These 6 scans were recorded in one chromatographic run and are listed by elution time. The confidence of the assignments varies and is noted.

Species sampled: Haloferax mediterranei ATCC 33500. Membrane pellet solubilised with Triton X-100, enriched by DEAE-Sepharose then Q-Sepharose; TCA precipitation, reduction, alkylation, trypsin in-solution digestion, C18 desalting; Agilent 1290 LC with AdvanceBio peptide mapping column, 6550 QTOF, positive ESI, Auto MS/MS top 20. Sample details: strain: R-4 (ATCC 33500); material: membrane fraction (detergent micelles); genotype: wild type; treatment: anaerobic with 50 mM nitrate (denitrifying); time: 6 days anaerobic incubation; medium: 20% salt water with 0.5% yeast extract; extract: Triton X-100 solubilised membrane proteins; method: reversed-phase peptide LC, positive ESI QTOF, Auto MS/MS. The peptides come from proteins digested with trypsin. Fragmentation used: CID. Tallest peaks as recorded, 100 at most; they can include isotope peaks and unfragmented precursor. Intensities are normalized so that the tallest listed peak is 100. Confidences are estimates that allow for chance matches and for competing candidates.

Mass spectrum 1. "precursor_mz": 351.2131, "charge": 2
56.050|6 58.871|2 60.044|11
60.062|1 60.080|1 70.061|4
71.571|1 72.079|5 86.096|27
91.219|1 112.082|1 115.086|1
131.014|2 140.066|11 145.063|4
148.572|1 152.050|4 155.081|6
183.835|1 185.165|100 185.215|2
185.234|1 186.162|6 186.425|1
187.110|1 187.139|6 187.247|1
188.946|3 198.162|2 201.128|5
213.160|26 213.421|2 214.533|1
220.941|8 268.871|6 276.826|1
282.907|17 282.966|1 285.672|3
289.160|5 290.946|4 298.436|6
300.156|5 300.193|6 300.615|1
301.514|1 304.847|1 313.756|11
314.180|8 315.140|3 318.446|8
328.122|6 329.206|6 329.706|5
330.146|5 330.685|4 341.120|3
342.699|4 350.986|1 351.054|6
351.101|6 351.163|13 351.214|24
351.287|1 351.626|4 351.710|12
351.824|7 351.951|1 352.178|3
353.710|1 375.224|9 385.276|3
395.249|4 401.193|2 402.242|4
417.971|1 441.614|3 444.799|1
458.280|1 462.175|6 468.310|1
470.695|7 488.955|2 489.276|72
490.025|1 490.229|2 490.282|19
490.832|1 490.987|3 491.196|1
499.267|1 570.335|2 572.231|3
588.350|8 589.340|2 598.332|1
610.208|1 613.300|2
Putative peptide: none found

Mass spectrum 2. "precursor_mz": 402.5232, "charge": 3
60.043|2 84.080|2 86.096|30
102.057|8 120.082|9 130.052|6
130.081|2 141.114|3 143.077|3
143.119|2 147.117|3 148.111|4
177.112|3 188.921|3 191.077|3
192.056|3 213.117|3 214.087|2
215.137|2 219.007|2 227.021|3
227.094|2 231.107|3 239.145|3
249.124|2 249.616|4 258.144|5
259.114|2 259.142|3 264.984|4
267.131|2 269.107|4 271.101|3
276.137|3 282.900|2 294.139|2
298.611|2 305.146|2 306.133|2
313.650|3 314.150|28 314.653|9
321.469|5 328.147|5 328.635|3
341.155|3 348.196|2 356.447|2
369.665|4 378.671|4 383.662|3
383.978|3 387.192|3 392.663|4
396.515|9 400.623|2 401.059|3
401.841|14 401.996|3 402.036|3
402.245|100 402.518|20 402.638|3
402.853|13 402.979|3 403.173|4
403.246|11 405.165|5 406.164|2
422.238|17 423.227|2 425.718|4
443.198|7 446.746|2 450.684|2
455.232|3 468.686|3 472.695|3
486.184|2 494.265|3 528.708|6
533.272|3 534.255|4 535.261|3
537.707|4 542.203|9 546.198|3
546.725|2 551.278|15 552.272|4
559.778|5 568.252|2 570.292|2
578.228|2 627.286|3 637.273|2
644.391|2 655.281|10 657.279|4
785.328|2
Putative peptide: unassigned

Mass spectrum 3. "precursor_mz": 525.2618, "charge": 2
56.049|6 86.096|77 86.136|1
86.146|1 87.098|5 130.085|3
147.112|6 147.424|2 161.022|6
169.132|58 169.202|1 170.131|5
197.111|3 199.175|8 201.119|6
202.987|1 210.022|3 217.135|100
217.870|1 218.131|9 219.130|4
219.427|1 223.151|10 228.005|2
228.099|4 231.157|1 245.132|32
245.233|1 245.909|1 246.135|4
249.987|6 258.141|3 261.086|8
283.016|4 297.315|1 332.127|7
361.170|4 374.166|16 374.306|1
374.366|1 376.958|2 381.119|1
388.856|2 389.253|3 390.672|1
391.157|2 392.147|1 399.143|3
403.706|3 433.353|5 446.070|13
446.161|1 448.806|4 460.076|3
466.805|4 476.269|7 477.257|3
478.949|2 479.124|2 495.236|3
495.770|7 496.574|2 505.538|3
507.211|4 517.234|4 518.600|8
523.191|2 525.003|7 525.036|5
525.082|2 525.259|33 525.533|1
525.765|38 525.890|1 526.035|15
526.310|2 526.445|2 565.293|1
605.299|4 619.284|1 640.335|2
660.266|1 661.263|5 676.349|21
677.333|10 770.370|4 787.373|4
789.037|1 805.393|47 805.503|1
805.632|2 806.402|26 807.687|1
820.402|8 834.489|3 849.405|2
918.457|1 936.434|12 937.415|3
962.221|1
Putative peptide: LMEAESIEK (strong, 85%); or another sequence or form (very weak, 15%)
Theoretical neutral mass: 1048.5111 Da
Organism: Haloferax mediterranei
Fragment assignments:
- a2, 217.14
- imm(L/I), 86.10
- y7, 805.39
- prec^2+ 13C, 525.77
- prec^2+, 525.26
- b2, 245.13
- y7 13C, 806.40
- y6, 676.35
- y8, 936.43
- y4, 476.27
- int. MEA, 332.13
- y1, 147.11
- imm(L/I) 13C, 87.10
- b2 13C, 246.14
- y7-H2O, 787.37
- y1-NH3, 130.09
- y2-H2O, 258.14

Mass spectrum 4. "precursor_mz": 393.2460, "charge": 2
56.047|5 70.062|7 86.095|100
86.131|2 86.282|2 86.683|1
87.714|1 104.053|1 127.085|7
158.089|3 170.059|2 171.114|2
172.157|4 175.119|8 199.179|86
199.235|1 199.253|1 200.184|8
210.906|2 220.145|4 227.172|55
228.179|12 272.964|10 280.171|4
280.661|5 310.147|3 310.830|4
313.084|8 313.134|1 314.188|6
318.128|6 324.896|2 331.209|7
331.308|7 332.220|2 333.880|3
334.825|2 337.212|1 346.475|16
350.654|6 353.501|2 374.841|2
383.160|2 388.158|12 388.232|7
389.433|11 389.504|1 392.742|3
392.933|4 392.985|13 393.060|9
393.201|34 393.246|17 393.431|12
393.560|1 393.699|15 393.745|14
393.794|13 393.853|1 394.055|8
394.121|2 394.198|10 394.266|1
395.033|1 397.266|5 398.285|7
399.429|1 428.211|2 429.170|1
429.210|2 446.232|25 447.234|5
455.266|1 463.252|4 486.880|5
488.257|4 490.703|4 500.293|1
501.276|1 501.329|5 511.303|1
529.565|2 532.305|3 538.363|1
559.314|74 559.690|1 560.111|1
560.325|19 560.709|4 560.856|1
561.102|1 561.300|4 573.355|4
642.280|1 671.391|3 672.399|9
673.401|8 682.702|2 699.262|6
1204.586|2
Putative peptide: LILDGVR (strong, 85%); or another sequence or form (very weak, 15%)
Theoretical neutral mass: 784.4807 Da
Organism: Haloferax mediterranei
Fragment assignments:
- imm(L/I), 86.10
- a2, 199.18
- y5, 559.31
- b2, 227.17
- y4, 446.23
- prec^2+, 393.25
- y6, 672.40
- a2 13C, 200.18
- y1, 175.12
- y6 13C, 673.40
- y3, 331.21
- y3-NH3, 314.19
- y4 13C, 447.23
- y1-NH3, 158.09
- y4-NH3, 429.21

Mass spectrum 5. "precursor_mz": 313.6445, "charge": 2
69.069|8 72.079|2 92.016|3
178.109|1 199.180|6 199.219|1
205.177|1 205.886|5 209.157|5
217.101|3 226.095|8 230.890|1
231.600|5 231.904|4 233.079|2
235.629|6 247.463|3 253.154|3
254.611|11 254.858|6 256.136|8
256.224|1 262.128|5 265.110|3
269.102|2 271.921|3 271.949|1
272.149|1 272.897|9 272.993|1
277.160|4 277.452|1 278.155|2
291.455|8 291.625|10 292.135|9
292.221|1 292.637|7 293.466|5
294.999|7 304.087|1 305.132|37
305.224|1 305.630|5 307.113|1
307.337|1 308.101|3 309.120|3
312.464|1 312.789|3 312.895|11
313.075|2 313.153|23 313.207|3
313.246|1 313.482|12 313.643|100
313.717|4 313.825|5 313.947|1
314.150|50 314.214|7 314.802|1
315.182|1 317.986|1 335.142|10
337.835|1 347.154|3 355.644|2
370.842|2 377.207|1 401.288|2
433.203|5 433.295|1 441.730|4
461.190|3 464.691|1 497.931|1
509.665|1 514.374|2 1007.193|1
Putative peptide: no peptide assigned

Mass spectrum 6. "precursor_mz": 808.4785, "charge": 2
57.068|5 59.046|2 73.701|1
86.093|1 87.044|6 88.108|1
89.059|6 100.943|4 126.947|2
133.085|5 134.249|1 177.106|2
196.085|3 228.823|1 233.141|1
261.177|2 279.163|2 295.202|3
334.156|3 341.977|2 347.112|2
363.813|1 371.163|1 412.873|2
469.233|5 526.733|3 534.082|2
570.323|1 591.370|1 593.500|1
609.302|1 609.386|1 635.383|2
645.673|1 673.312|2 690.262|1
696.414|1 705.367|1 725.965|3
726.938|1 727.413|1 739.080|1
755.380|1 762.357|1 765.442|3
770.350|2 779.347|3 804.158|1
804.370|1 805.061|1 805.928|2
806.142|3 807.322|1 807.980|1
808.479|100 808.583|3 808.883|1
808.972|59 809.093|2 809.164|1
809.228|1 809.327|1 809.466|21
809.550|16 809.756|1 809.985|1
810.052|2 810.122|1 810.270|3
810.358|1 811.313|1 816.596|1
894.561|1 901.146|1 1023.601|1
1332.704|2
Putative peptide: unassigned